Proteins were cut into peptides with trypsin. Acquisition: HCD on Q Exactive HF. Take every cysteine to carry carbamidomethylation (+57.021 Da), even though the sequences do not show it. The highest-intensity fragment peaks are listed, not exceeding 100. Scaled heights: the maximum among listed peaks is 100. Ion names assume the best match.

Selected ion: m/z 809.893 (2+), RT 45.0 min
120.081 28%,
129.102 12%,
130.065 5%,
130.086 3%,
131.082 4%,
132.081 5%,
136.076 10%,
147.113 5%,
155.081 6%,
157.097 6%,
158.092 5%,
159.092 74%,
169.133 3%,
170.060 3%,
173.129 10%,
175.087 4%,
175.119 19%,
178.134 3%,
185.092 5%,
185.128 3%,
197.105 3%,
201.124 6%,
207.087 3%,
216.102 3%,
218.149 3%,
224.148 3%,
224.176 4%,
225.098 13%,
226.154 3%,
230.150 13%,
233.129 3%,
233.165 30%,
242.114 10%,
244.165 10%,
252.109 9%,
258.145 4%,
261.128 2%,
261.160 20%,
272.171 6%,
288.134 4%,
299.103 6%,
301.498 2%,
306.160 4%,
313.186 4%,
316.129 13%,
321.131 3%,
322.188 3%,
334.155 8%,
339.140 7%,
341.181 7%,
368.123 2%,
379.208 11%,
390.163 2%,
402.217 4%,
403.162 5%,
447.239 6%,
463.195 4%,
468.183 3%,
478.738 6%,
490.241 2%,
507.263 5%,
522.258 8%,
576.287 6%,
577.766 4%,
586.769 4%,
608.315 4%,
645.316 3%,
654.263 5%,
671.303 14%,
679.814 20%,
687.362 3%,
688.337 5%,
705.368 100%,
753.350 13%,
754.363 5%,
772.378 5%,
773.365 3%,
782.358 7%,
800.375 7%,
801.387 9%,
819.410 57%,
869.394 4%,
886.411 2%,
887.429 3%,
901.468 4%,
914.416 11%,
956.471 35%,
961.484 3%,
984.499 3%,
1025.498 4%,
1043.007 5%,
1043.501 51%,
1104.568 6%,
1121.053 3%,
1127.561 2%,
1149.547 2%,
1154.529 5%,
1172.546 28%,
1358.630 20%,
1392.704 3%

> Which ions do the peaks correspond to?
175.119 = y1 +R, 322.188 = y2 +F, 379.208 = y3 +G, 507.263 = y4 +Q, 608.315 = y5 +T, 705.368 = y6 +P, 819.410 = y7 +N, 956.471 = y8 +H, 478.738 = y8^2, 1043.501 = y9 +S, 522.258 = y9^2, 1172.546 = y10 +E, 1358.630 = y11 +W, 679.814 = y11^2, 753.350 = y12^2 +F, 261.160 = b2 +LF, 447.239 = b3 +W, 576.287 = b4 +E, 800.375 = b6 +SH, 914.416 = b7 +N, 158.092 = y1-NH3, 490.241 = y4-NH3, 687.362 = y6-H2O, 688.337 = y6-NH3, 1025.498 = y9-H2O, 1154.529 = y10-H2O, 577.766 = y10-H2O^2, 671.303 = y11-NH3^2, 782.358 = b6-H2O, 233.165 = a2, 772.378 = a6, 197.105 = SH-CO internal, 207.087 = SH-H2O internal, 225.098 = SH internal, 252.109 = HN internal, 288.134 = WE-CO internal, 306.160 = FW-CO internal, 316.129 = WE internal, 321.131 = SHN-H2O internal, 334.155 = FW internal, 339.140 = SHN internal, 403.162 = WES internal, 463.195 = FWE internal, 468.183 = ESHN internal, 120.081 = immonium F, 159.092 = immonium W

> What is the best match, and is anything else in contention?
LFWESHNPTQGFR
Estimated confidence: 99%

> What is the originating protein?
Peptide methionine sulfoxide reductase MsrA (msrA, A0ABY6IAP6), residues 116 to 128.

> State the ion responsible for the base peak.
The peak at m/z 705.368 is assigned to y6, which represents the last 6 residues (PTQGFR), charge 1+.

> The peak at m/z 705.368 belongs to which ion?
m/z 705.368 is assigned as y6, that is, the last 6 residues (PTQGFR), charge 1+.